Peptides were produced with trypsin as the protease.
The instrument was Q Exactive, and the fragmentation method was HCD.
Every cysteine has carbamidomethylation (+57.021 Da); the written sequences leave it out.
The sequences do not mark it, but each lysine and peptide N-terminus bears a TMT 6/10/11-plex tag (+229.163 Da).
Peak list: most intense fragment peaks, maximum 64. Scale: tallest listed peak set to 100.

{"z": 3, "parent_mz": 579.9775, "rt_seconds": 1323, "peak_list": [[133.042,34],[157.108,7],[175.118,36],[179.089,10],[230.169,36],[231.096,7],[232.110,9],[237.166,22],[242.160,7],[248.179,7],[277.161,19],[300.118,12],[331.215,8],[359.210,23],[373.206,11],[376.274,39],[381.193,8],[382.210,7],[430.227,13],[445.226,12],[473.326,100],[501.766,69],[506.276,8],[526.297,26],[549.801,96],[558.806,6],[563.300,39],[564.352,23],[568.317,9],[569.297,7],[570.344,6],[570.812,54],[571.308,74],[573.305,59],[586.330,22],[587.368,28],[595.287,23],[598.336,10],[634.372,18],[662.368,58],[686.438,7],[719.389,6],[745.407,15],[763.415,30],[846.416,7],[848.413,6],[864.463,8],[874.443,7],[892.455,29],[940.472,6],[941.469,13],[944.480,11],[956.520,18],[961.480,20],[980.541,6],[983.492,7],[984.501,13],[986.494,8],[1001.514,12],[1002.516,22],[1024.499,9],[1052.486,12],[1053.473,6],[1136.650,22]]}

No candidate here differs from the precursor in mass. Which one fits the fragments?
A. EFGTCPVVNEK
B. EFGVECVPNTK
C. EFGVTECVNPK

C, namely EFGVTECVNPK. Matched b and y ions: 4 for A, 5 for B and 12 for C.

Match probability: 99%
Interpreted peaks: 473.326: y2, 662.368: b4, 563.300: b3, 376.274: y1, 230.169: intact tag, 133.042: Imm-C(cam), 763.415: b5, 892.455: b6, 587.368: y3, 359.210: b1, 237.166: y2^2+, 634.372: a4, 745.407: b5-H2O, 1052.486: b7, 1024.499: a7, 506.276: b2, 864.463: a6, 331.215: a1, 874.443: b6-H2O, 686.438: y4, 1053.473: b7 isotope, 570.344: y3-NH3